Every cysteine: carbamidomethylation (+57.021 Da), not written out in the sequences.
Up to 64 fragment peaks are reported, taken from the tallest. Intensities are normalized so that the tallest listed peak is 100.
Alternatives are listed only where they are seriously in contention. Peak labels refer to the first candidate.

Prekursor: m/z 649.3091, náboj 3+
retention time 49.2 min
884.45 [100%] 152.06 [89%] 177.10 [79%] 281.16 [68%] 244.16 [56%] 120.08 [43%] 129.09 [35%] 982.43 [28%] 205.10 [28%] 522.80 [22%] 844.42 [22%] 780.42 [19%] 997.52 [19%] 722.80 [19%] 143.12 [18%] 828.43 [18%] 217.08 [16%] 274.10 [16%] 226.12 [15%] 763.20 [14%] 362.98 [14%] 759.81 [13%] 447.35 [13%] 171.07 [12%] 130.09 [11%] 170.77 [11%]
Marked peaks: none
Matches: unassigned

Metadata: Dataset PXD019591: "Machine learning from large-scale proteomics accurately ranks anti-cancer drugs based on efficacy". In terms of species, the sample is from Homo sapiens. Sample conditions: material: cancer cell line. The sample was digested using trypsin. What were the spectra measured on? Q Exactive Plus.